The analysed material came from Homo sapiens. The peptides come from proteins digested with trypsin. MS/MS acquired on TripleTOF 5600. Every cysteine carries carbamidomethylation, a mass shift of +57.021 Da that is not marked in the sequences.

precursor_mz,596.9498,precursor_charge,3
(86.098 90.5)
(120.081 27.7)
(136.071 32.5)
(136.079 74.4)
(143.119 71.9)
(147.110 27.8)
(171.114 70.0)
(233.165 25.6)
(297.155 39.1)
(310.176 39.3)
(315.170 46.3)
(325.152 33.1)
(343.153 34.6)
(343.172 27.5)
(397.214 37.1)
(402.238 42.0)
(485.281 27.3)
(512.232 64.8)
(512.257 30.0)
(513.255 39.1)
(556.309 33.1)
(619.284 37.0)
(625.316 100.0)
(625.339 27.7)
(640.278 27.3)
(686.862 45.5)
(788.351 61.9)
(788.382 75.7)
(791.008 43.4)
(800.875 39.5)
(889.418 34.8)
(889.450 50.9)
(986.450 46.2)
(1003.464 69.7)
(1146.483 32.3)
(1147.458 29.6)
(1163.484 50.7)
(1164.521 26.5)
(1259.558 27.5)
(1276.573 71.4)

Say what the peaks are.
625.316 (y5) | 86.098 (immonium L/I) | 788.382 (y6) | 143.119 (a2) | 1276.573 (y10) | 171.114 (b2) | 1003.464 (y8) | 512.232 (y4) | 1163.484 (y9) | 986.450 (y8-NH3) | 800.875 (y14-H2O(2+)) | 310.176 (y2) | 513.255 (b6) | 397.214 (y3) | 889.418 (y7) | 343.153 (b4) | 325.152 (b4-H2O) | 1146.483 (y9-NH3) | 147.110 (y1) | 1259.558 (y10-NH3) | 1164.521 (b11)

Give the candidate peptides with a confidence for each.
AVGDGILCNTYIDSYK (confidence 99%)

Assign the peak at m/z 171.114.
The identity of the m/z 171.114 peak is b2: the first 2 residues (AV), charge 1+.

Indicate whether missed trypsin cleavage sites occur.
There are none.

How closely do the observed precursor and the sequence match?
The calculated m/z is 596.9539, so the error is -6.9 ppm.

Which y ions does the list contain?
y1, y2, y3, y4, y5, y6, y7, y8, y9 and y10.